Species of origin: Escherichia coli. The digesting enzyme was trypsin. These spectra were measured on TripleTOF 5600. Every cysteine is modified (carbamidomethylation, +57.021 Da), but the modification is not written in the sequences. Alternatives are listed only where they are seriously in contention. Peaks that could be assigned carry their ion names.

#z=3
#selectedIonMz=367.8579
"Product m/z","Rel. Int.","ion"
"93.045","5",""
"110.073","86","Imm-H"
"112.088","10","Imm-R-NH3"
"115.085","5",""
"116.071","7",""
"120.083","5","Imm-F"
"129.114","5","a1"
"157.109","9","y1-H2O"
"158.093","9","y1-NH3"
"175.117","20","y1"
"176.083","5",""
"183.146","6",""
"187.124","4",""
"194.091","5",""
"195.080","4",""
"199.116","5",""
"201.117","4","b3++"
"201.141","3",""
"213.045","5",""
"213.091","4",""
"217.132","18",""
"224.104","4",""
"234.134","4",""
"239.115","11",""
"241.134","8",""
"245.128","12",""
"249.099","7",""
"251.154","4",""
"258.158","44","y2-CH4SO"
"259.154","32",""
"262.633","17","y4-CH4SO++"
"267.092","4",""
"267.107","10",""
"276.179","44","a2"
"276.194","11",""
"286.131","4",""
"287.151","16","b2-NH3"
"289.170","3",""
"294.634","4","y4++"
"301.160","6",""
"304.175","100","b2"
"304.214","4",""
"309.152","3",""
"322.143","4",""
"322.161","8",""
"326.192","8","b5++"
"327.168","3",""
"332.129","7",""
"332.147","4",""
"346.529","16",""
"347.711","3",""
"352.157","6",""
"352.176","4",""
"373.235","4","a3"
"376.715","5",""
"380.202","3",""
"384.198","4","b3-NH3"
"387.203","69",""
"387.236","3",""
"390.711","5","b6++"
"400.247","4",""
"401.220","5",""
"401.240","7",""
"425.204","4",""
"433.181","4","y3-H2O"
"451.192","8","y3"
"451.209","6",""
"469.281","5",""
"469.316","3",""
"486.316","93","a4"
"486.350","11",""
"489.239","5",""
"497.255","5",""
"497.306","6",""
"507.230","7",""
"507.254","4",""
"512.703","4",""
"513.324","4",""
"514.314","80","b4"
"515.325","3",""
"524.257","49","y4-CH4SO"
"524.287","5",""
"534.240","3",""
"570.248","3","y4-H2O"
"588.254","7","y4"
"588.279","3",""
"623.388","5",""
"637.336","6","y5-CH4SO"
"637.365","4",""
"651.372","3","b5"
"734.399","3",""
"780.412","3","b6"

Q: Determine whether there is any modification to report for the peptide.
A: Yes (oxidation on M7).

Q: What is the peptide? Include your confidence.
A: RFPLHEM[Oxidation]R
Assignment confidence: 99%
Close rivals: n/a

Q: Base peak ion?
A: It is b2 at m/z 304.175: the first 2 residues (RF), charge 1+.

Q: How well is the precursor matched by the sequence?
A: Against the calculated m/z of 367.8589, the error is -2.8 ppm.